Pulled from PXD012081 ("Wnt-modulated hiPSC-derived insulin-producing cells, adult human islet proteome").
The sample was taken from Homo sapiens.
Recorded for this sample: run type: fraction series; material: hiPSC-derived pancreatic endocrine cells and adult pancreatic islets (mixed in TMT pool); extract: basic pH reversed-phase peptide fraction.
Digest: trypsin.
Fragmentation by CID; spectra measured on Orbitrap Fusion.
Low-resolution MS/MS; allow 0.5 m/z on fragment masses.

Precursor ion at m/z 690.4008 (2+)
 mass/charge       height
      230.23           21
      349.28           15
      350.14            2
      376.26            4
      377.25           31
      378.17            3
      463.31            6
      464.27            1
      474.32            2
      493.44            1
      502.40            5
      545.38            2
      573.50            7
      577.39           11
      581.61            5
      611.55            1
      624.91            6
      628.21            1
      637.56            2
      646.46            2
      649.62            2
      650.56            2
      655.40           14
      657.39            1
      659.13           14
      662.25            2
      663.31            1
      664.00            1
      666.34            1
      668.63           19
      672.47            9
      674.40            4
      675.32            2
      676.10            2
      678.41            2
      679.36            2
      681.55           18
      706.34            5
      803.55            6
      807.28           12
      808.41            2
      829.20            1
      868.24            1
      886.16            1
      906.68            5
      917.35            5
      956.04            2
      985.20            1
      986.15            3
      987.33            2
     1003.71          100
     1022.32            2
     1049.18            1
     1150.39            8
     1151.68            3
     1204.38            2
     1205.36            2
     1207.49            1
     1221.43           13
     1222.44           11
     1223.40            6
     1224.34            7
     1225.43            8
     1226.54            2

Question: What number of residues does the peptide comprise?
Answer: Peptide length = 8 residues.

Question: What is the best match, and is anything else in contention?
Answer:
* (tmt)-FPVTENSK(tmt) [99%]

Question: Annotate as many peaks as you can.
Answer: 376.26 -> y1, 463.31 -> y2, 577.39 -> y3, 706.34 -> y4, 807.28 -> y5, 906.68 -> y6, 1003.71 -> y7, 502.40 -> y7²⁺, 377.25 -> b1, 573.50 -> b3, 674.40 -> b4, 803.55 -> b5, 917.35 -> b6, 349.28 -> a1, 545.38 -> a3, 681.55 -> parent-H2O²⁺, 378.17 -> b1 iso1, 464.27 -> y2 iso1, 675.32 -> b4 iso1, 808.41 -> y5 iso1

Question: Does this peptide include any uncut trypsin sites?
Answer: No.

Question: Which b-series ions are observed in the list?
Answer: b1, b3, b4, b5 and b6.

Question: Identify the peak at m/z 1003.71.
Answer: The ion observed at m/z 1003.71 is y7. It represents the last 7 residues (PVTENSK), charge 1+.